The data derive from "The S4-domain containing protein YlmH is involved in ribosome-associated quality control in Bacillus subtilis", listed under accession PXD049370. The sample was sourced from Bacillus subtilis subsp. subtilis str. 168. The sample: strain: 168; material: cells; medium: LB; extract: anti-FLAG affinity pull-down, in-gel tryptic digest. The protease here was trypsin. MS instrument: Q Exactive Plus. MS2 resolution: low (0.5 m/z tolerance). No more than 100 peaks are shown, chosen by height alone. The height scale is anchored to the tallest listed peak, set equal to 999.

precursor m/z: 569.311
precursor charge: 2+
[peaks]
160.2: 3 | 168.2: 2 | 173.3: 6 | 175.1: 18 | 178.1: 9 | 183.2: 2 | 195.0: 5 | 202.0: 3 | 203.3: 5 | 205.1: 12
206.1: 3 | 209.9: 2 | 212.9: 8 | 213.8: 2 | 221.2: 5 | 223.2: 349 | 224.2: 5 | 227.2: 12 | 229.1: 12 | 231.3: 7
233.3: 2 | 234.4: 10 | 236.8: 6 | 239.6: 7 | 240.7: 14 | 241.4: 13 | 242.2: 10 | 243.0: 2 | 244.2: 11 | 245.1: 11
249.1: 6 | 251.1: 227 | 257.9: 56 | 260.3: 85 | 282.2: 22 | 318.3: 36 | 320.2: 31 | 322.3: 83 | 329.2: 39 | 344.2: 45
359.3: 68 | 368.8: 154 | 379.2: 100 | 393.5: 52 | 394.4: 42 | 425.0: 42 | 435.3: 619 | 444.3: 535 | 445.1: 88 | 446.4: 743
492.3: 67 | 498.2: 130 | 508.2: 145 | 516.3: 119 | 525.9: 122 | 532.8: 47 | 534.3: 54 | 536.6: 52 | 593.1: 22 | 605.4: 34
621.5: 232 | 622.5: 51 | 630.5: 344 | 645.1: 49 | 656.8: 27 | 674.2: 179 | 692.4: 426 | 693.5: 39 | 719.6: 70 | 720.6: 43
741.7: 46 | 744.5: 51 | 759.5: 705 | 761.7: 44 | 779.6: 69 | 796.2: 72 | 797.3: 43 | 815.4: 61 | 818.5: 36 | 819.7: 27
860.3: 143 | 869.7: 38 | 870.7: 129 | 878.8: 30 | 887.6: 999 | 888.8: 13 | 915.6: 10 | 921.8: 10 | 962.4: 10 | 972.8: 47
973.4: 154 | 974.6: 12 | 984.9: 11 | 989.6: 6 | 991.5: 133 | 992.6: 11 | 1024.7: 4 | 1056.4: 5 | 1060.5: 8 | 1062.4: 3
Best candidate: SYQEALSVLK (0.99)
Elemental formula: C51H84N12O17
Bonds covered: 8 of 9
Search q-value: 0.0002
Neutral mass: 1136.607 Da
Stretches of unproven order: A5-L6
Peaks accounted for: 260.3 = y2; 359.3 = y3; 446.4 = y4; 630.5 = y6; 759.5 = y7; 887.6 = y8; 444.3 = y8 2+; 525.9 = y9 2+; 251.1 = b2; 379.2 = b3; 508.2 = b4; 692.4 = b6; 991.5 = b9; 870.7 = y8-NH3; 435.3 = y8-H2O 2+; 674.2 = b6-H2O; 860.3 = b8-H2O; 973.4 = b9-H2O; 223.2 = a2; 693.5 = b6 M+1; 974.6 = b9-H2O M+1; 992.6 = b9 M+1